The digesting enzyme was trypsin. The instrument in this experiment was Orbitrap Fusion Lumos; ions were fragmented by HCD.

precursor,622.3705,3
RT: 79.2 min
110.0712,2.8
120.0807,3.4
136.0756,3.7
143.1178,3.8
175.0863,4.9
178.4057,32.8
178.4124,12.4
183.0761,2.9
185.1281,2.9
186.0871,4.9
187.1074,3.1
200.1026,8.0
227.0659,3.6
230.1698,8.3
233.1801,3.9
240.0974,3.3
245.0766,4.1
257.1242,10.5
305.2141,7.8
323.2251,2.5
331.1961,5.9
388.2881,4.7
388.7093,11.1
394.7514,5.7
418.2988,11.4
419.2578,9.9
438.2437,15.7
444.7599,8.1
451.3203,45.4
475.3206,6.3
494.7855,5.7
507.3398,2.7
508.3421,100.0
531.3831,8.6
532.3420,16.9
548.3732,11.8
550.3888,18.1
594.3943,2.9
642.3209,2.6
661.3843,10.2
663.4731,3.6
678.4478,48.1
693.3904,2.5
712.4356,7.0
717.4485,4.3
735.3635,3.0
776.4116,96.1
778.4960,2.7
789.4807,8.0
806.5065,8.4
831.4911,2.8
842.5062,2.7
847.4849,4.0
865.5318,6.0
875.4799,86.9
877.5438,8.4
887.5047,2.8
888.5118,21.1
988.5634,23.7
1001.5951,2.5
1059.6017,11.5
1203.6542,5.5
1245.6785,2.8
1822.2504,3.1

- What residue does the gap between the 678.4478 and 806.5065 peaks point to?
  Subtraction gives 128.0587, which matches the residue mass of glutamine (Q) (128.0586).

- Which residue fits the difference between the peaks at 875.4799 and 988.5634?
  The residue matching the gap of 113.0835 is leucine or isoleucine (L/I), residue mass 113.0841.

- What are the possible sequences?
  (tmtpro)-NIEDVIAQGIGK(tmtpro) [99%]

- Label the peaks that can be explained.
  IA internal (185.1281) | QG internal (186.0871) | AQ internal (200.1026) | ED-H2O internal (227.0659) | ED internal (245.0766) | AQG internal (257.1242) | cleaved tag (305.2141) | b1 (419.2578) | y1 (451.3203) | y2 (508.3421) | b2 (532.3420) | b3 (661.3843) | y4 (678.4478) | b4 (776.4116) | y5-NH3 (789.4807) | y5 (806.5065) | a5 (847.4849) | b5 (875.4799) | y6 (877.5438) | b6 (988.5634) | b7 (1059.6017)

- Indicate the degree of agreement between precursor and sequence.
  Error -1.0 ppm vs. calculated m/z 622.3711.

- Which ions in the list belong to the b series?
  b1, b2, b3, b4, b5, b6 and b7.